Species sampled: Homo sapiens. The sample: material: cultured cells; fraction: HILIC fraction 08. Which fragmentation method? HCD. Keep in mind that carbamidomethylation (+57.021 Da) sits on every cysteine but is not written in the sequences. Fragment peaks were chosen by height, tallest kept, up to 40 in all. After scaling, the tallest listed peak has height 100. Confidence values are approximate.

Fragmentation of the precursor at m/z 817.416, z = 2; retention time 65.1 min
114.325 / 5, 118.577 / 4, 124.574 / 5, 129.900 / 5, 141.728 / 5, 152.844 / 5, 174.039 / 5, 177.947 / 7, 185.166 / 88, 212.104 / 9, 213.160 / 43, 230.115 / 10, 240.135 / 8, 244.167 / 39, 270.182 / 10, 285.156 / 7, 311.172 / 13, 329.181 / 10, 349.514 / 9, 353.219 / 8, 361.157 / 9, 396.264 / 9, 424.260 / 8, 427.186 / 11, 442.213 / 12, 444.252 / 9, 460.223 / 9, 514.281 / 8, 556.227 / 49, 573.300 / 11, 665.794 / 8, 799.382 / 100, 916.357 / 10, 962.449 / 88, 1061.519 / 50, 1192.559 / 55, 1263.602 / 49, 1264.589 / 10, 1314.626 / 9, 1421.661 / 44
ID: IVGTAMVYPEEAEPK (firm)
Monoisotopic mass: 1632.8069 Da; Share of listed intensity explained: 82%; Protein: DNA damage-binding protein 1 (DDB1, Q16531); Precursor neutral mass: 1632.817 Da; Residues the ladder does not order: I1-V2, P9-E10, A12-E13, P14-K15
Interpreted peaks:
185.166 a2
212.104 int. GTA-H2O
213.160 b2
230.115 int. GTA
244.167 y2
270.182 b3
329.181 int. VGTA
353.219 b4-H2O
361.157 int. GTAM
424.260 b5-H2O
427.186 int. PEEA
444.252 y4
556.227 int. PEEAE
573.300 b6
799.382 y7
962.449 y8
1061.519 b10
1192.559 y10
1263.602 y11
1421.661 y13